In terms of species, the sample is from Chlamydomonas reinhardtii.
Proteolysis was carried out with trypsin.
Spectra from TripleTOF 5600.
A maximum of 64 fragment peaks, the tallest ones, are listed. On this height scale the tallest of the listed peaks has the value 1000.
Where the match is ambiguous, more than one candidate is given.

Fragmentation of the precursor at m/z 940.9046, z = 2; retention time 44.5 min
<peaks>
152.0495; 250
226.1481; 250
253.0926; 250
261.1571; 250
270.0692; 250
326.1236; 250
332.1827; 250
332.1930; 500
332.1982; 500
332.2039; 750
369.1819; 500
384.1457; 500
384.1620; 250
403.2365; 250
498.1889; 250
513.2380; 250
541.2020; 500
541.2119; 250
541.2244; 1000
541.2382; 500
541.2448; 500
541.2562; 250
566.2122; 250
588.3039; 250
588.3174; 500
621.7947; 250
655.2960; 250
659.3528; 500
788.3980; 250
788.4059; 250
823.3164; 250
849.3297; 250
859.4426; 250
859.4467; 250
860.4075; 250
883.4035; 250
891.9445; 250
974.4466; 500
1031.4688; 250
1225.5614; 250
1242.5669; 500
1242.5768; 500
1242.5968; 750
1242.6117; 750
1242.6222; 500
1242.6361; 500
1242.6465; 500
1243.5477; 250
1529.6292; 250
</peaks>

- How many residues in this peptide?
  20 residues long.

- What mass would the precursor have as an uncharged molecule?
  By the relation M = (m/z − 1.00728) × 2, M is 1879.795 Da.

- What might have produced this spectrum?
  1. AS(ph)LDGDPNGDAEANAAAGGK, probability 0.99

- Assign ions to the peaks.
  261.1571 [y3]; 332.1930 [y4]; 369.1819 [b4-H3PO4]; 403.2365 [y5]; 541.2244 [b6-H3PO4]; 588.3039 [y7]; 621.7947 [y14^2+]; 659.3528 [y8]; 788.3980 [y9]; 859.4426 [y10]; 974.4466 [y11]; 1031.4688 [y12]; 1225.5614 [y14-NH3]; 1242.5669 [y14]; 1529.6292 [y17]

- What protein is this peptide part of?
  Channelopsin 1 (CHLRE_14g611300v5, A0A2K3CXC9), residues 383 to 402; the same sequence is also encoded elsewhere (other genes: 2).